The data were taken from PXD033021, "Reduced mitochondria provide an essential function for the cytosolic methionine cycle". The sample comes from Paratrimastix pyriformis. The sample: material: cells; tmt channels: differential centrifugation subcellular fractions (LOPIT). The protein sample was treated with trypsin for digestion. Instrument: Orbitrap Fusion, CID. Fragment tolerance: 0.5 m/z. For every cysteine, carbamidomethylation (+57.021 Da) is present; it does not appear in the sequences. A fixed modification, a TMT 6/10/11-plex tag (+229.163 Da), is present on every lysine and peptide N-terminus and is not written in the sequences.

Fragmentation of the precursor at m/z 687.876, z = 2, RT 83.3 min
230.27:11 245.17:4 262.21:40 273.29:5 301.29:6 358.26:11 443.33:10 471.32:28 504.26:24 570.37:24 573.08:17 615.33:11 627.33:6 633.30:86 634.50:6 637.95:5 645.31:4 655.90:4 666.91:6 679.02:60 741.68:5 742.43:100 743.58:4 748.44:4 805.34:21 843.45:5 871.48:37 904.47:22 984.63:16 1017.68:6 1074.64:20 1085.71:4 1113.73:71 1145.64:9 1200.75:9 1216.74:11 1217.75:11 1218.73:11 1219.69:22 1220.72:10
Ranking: {"AGLVGDELESR": "secure, 99%"}
Monoisotopic mass: 1373.7353 Da; Intensity explained: 83%; Protein match: Vacuolar protein sorting-associated protein 11 homolog (PAPYR_4711, A0ABQ8UJK0); Position in protein: 709-719; Organism: Paratrimastix pyriformis; Precursor neutral mass: 1373.737 Da
Assignments: 262.21: y2, 504.26: y4, 633.30: y5, 748.44: y6, 805.34: y7, 904.47: y8, 1017.68: y9, 1074.64: y10, 301.29: b1, 358.26: b2, 471.32: b3, 570.37: b4, 627.33: b5, 742.43: b6, 871.48: b7, 984.63: b8, 1113.73: b9, 1200.75: b10, 245.17: y2-NH3, 615.33: y5-H2O, 273.29: a1, 443.33: a3, 843.45: a7, 1085.71: a9, 679.02: p-H2O++, 743.58: b6 13C